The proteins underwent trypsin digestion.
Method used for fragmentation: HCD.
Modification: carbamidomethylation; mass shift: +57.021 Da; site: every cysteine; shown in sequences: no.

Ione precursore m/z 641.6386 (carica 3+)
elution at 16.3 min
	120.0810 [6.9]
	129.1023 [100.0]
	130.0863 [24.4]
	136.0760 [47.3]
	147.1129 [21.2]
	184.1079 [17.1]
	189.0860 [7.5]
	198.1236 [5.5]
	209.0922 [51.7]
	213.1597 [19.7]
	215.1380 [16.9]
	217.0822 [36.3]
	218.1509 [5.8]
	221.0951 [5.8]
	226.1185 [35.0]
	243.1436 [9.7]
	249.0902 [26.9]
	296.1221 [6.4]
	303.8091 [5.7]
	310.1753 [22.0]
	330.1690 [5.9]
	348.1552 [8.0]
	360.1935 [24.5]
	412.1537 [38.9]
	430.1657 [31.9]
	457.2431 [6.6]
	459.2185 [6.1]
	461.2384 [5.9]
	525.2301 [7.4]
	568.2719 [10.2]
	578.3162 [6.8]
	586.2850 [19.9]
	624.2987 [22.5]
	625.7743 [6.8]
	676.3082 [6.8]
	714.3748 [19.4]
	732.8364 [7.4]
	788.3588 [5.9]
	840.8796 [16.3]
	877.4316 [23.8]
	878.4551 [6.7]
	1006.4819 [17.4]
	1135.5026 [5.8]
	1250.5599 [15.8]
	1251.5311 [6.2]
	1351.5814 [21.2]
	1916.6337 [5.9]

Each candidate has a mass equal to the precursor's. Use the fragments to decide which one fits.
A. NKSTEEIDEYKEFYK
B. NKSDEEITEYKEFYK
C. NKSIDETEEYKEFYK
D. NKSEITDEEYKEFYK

Option D.

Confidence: 99%
Fragment annotation:
* 120.08 = imm(F)
* 129.10 = y_1-18
* 130.09 = y_1-17
* 136.08 = imm(Y)
* 147.11 = y_1
* 189.09 = int. SE-28
* 215.14 = int. IT
* 217.08 = int. SE
* 226.12 = b_2-17
* 243.14 = b_2
* 310.18 = y_2
* 457.24 = y_3
* 459.22 = b_4
* 568.27 = y_8^2
* 586.29 = y_4
* 625.77 = y_9^2
* 676.31 = y_10^2
* 714.37 = y_5
* 732.84 = y_11^2
* 788.36 = y_12-18^2
* 840.88 = y_13^2
* 877.43 = y_6
* 1006.48 = y_7
* 1250.56 = y_9
* 1351.58 = y_10